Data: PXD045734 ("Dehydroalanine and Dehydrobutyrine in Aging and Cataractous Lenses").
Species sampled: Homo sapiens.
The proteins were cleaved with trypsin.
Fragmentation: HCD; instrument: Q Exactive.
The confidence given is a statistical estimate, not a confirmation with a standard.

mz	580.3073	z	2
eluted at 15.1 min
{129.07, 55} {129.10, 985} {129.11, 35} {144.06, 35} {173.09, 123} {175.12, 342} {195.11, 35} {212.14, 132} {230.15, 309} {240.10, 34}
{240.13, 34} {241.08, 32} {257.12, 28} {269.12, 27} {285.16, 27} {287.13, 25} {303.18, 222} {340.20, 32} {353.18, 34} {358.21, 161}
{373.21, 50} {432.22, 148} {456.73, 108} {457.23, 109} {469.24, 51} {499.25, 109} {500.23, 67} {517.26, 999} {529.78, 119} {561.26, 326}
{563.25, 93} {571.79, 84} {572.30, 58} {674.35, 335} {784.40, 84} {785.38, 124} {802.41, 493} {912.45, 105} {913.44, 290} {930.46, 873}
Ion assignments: 175.12 = y1 +R, 303.18 = y2 +Q, 432.22 = y3 +E, 561.26 = y4 +E, 674.35 = y5 +I, 802.41 = y6 +Q, 930.46 = y7 +Q, 529.78 = y8^2 +K, 230.15 = b2 +TK, 358.21 = b3 +Q, 784.40 = y6-H2O, 785.38 = y6-NH3, 912.45 = y7-H2O, 913.44 = y7-NH3, 456.73 = y7-H2O^2, 212.14 = b2-H2O, 340.20 = b3-H2O, 469.24 = b4-NH3, 571.79 = prec-NH3^2, 257.12 = internal QQ, 129.11 = immonium R
Leading candidate: TKQQIEEQR
Match confidence: 0.99
Runners-up: -
Molecular formula: C47H82N16O18 | Monoisotopic mass: 1158.5993 Da | Precursor mass error: +0.6 ppm | Intensity explained: 60% | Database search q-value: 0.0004 | Source protein: Flotillin-1 (FLOT1, O75955) | Species: Homo sapiens | Measured neutral mass: 1158.600 Da